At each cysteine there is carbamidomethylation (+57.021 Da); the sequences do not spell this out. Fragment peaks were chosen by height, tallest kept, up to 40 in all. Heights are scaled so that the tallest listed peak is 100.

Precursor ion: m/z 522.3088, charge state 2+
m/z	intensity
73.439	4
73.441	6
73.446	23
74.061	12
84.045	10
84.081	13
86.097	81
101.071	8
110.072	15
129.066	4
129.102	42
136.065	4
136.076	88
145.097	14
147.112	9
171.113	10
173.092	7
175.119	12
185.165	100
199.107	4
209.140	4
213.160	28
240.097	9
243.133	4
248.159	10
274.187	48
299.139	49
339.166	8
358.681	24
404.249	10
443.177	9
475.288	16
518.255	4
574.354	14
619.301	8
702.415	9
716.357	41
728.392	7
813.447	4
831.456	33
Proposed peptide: VIEQVAGVTK
Assignment confidence: near certain, 99%
Mods: none
Error: +0.8 ppm
Share of listed intensity explained: 50%
Bond coverage: 7 of 9
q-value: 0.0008
Source protein: CS domain-containing protein (NEMVEDRAFT_v1g245344, A7SHP9)
Organism: Nematostella vectensis
Observed mass: 1042.603 Da
Residues the ladder does not order: V1-I2, G7-V8
Peak identities: 147.112 -> y1+ +K; 248.159 -> y2+ +T; 404.249 -> y4+ +GV; 475.288 -> y5+ +A; 574.354 -> y6+ +V; 702.415 -> y7+ +Q; 831.456 -> y8+ +E; 213.160 -> b2+ +VI; 129.102 -> y1-H2O+; 813.447 -> y8-H2O+; 185.165 -> a2+; 74.061 -> Imm-T; 84.045 -> Imm-E-H2O; 84.081 -> Imm-K-NH3; 86.097 -> Imm-L/I; 101.071 -> Imm-Q

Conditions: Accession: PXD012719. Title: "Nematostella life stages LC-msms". This sample is of Nematostella vectensis origin. The digestion used trypsin. Fragmentation was carried out by HCD, with Q Exactive as the instrument.